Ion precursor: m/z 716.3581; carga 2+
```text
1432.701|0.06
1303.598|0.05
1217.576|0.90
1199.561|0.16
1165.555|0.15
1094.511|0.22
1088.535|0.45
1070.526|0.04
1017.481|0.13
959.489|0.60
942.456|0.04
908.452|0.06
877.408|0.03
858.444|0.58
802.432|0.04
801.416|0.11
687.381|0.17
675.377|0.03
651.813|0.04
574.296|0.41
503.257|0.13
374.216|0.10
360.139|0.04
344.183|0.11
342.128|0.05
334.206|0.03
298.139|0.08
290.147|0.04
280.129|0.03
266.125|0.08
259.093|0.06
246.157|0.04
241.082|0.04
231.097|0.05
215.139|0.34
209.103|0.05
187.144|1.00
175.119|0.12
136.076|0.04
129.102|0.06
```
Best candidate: TIEETGNLAEQAR [0.99]
Formula: C58H98N18O24 | Monoisotopic mass: 1430.7001 Da | Intensity explained: 82% | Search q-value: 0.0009 | Source protein: Laminin subunit gamma-1 (LAMC1, P11047) | Position in protein: 1123-1135 | Species: Homo sapiens | Precursor neutral mass: 1430.702 Da | Specificity: one end was not made by the enzyme | Order not fixed by the main ion series: T1-I2
Peak annotations: 175.119 is y1; 187.144 is a2; 215.139 is b2; 231.097 is internal-ET; 241.082 is internal-EE-H2O; 246.157 is y2; 259.093 is internal-EE; 342.128 is internal-EET-H2O; 344.183 is b3; 360.139 is internal-EET; 374.216 is y3; 503.257 is y4; 574.296 is y5; 687.381 is y6; 801.416 is y7; 858.444 is y8; 942.456 is y9-NH3; 959.489 is y9; 1070.526 is y10-H2O; 1088.535 is y10; 1199.561 is y11-H2O; 1217.576 is y11

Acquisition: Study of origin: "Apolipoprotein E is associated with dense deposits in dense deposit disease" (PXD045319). Origin (species): Homo sapiens. The sample: material: laser-microdissected glomeruli (FFPE kidney biopsy). Peptides were produced with trypsin as the protease.